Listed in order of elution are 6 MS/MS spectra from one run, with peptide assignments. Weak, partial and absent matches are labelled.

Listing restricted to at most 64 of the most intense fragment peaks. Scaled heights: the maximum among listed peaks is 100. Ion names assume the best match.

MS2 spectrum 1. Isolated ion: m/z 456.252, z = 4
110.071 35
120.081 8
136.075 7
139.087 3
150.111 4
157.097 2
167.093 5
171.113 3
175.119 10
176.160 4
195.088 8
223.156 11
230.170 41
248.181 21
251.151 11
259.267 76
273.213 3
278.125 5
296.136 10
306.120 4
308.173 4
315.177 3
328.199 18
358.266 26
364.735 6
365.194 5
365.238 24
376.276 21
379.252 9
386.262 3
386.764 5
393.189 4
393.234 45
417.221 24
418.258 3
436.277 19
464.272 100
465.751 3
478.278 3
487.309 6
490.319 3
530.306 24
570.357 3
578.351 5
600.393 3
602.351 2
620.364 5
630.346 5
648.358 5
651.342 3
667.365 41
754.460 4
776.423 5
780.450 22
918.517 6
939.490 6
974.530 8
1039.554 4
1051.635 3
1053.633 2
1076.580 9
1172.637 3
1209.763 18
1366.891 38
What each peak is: 175.12 y1 | 417.22 y4 | 530.31 y5 | 667.37 y6 | 780.45 y7 | 974.53 y9 | 1172.64 y11 | 393.23 b1 | 464.27 b2 | 648.36 b4 | 365.24 a1 | 436.28 a2 | 620.36 a4 | 167.09 int(GH-28) | 171.11 int(IG) | 195.09 int(GH) | 223.16 int(HL-28) | 251.15 int(HL) | 278.13 int(TGH-18) | 296.14 int(TGH) | 308.17 int(GHL) | 393.19 int(PTGH) | 110.07 imm H | 136.08 imm Y | 230.17 cleaved tag
Matches:
#1 [+229.1629]-YAPSPTGHLHIGNAR via the M+2 peak: 99%
Elemental formula: C78[13C]4H127N24[15N]O22
Bond coverage: 9 of 14
Organism: Bacillus subtilis
Neutral mass: 1820.979 Da (M+2 peak)

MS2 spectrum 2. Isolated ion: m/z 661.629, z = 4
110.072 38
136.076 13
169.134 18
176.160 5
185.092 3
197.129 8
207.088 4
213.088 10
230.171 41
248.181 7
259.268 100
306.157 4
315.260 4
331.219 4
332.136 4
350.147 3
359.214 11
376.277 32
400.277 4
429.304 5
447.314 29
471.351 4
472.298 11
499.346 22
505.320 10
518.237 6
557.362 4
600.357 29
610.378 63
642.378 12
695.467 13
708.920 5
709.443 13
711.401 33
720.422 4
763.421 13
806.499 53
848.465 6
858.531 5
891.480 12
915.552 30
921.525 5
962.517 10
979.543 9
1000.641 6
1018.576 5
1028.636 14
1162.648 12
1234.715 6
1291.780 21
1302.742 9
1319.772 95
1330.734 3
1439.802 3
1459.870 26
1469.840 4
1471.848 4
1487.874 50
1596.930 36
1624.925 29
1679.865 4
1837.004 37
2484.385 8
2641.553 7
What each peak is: 376.28 y1 | 447.31 y2 | 610.38 y3 | 709.44 y4 | 806.50 y5 | 921.53 y6 | 1018.58 y7 | 359.21 b1 | 472.30 b2 | 600.36 b3 | 763.42 b4 | 891.48 b5 | 962.52 b6 | 1319.77 b7 | 708.92 b8^2+ | 1487.87 b9 | 1624.93 b10 | 1837.00 b12 | 429.30 y2-18 | 1302.74 b7-17 | 331.22 a1 | 1291.78 a7 | 1459.87 a9 | 1596.93 a10 | 169.13 int(PV-28) | 185.09 int(PD-28) | 197.13 int(PV) | 213.09 int(PD) | 306.16 int(PAH) | 350.15 int(HPD) | 518.24 int(PAHPD) | 557.36 int(QAK[+229.1629]) | 720.42 int(YQAK[+229.1629]) | 110.07 imm H | 136.08 imm Y | 230.17 cleaved tag
Matches:
#1 [+229.1629]-ELQYQAK[+229.1629]PAHPDPVYAK[+229.1629] via the M+1 peak: 99%
Elemental formula: C114[13C]12H195N26[15N]3O32
Bond coverage: 16 of 16
Organism: Bacillus subtilis
Neutral mass: 2642.487 Da (M+1 peak)

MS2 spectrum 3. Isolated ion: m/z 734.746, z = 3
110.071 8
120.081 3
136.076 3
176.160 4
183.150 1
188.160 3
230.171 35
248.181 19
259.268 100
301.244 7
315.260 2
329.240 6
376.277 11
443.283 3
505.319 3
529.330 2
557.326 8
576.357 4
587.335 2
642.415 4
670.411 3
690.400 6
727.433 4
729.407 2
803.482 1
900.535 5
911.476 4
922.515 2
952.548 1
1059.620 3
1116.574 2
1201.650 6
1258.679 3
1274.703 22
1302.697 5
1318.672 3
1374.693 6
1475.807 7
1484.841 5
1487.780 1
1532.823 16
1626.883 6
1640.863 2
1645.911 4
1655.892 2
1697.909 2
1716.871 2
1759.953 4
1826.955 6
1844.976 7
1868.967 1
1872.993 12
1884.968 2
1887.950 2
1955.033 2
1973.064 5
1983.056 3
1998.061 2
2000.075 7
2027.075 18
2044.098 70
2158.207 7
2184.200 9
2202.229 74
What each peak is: no ion series assigned
Matches: no reliable match
Neutral mass: 2201.216 Da

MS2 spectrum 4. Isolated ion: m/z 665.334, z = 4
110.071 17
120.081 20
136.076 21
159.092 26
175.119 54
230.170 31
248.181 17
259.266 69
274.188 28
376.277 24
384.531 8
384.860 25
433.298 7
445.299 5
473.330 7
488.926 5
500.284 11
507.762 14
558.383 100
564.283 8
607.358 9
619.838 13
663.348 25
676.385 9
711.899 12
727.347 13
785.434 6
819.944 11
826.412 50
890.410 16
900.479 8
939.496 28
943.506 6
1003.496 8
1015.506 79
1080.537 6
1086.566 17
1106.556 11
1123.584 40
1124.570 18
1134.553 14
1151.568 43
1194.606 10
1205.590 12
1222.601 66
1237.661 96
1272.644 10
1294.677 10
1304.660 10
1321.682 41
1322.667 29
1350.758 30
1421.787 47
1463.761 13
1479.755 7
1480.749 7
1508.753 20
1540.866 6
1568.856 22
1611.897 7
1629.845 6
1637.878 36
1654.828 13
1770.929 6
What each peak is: 175.12 y1 | 564.28 y4 | 727.35 y5 | 890.41 y6 | 1003.50 y7 | 900.48 b6 | 507.76 b7^2+ | 1151.57 b8 | 384.53 b8^3+ | 1222.60 b9 | 1321.68 b10 | 1654.83 b12 | 500.28 y4-64 | 663.35 y5-64 | 826.41 y6-64 | 939.50 y7-64 | 1086.57 y8-64 | 1272.64 y9-64 | 1134.55 b8-17 | 1205.59 b9-17 | 1304.66 b10-17 | 1123.58 a8 | 110.07 imm H | 120.08 imm F | 136.08 imm Y | 159.09 imm W | 230.17 cleaved tag
Matches:
#1 [+229.1629]-AARDEQNHAVWFLYYLM[+15.9949]ER via the M+1 peak: 99%
Elemental formula: C118[13C]4H178N31[15N]O33S
Bond coverage: 10 of 18
Organism: Bacillus subtilis
Neutral mass: 2657.307 Da (M+1 peak)

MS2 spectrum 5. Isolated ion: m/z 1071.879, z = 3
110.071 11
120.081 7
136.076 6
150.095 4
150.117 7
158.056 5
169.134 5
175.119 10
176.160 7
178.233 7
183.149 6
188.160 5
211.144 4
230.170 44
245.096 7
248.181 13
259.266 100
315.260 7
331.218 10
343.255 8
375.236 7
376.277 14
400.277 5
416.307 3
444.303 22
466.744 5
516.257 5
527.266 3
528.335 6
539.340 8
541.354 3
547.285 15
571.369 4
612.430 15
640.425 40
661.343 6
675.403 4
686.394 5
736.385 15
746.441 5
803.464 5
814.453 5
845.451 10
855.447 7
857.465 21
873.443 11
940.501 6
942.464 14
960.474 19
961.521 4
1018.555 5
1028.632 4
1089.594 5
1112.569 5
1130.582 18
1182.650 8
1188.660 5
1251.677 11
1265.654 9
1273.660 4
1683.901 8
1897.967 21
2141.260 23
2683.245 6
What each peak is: 175.12 y1 | 375.24 y3 | 547.29 y5 | 736.39 b5 | 873.44 b6 | 960.47 b7 | 1130.58 b9 | 942.46 b7-18 | 1112.57 b9-18 | 845.45 a6 | 110.07 imm H | 120.08 imm F | 136.08 imm Y | 230.17 cleaved tag
Matches:
#1 [+229.1629]-ATYGNHSLGYPILGTEETLASFNGDSLR via the M+1 peak: 65%
#2 [+229.1629]-ATYGNHSLGYPILGTEETLASFN[+0.9840]GDSLR: 25%
The extra dalton could be deamidation or an isotope peak.
Organism: Bacillus subtilis
Neutral mass: 3212.615 Da (M+1 peak)

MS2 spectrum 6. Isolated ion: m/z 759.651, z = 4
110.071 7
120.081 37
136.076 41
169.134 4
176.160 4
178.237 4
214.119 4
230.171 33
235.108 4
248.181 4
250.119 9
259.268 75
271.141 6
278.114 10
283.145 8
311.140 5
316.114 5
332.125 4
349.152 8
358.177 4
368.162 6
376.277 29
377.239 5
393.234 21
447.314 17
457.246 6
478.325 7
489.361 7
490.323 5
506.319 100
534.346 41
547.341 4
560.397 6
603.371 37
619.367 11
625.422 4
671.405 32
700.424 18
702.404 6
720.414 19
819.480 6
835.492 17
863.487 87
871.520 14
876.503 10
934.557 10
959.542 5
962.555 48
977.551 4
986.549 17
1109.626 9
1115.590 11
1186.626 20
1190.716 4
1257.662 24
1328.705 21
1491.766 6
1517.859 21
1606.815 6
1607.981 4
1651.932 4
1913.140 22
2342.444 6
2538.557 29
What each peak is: 376.28 y1 | 447.31 y2 | 534.35 y3 | 671.41 y4 | 871.52 y6 | 986.55 y7 | 1115.59 y8 | 1186.63 y9 | 1257.66 y10 | 1328.71 y11 | 1491.77 y12 | 393.23 b1 | 506.32 b2 | 603.37 b3 | 700.42 b4 | 863.49 b5 | 962.56 b6 | 1109.63 b7 | 478.33 a2 | 835.49 a5 | 934.56 a6 | 214.12 int(VN) | 235.11 int(YA) | 250.12 int(NY-28) | 271.14 int(GVN) | 278.11 int(NY) | 283.15 int(FY-28) | 311.14 int(FY) | 316.11 int(AED) | 349.15 int(NYA) | 358.18 int(PPY) | 368.16 int(FYG) | 457.25 int(PPYV) | 110.07 imm H | 120.08 imm F | 136.08 imm Y | 230.17 cleaved tag
Matches:
#1 [+229.1629]-YLPPYVFYGVNYAAAEDISHSAK[+229.1629] via the M+2 peak: 90%
#2 [+229.1629]-YLPPYVFYGVN[+0.9840]YAAAEDISHSAK[+229.1629] via the M+1 peak: 5%
The extra dalton could be deamidation or an isotope peak.
Elemental formula: C138[13C]8H211N29[15N]2O39
Bond coverage: 18 of 22
Organism: Bacillus subtilis
Neutral mass: 3034.575 Da (M+2 peak)

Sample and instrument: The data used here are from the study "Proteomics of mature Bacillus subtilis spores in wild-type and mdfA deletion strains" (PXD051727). Species of origin: Bacillus subtilis PY79. Sample details: strain: PY79; material: mature spores; extract: high pH reversed-phase peptide fraction; fraction: 5. Peptides were generated by digestion with trypsin. The mass spectrometer used for acquisition was Orbitrap Fusion.